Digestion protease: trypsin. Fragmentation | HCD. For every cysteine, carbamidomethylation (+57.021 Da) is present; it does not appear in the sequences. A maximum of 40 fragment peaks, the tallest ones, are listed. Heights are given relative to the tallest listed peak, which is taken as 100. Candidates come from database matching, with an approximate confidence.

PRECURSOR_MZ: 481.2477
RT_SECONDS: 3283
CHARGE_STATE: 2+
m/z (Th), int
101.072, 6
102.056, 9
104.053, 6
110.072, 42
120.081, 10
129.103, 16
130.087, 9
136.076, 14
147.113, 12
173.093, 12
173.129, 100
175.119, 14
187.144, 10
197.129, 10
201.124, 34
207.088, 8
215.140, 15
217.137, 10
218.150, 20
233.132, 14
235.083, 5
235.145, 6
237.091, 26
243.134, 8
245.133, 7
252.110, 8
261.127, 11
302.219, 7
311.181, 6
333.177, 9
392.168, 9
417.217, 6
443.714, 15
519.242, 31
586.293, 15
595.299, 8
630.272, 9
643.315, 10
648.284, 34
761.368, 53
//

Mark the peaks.
y1 +K 147.113; y2 +A 218.150; y3 +D 333.177; y5 +GQ(deam) 519.242; y6 +E 648.284; y7 +L 761.368; b2 +SL 201.124; y1-H2O 129.103; y1-NH3 130.087; y6-H2O 630.272; a2 173.129; LE-CO internal 215.140; LE internal 243.134; Imm-E 102.056

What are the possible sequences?
SLLEGQ(deam)DAK (confidence 0.99)

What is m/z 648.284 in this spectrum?
Peak at m/z 648.284, assigned y6: the last 6 residues (EGQDAK), charge 1+.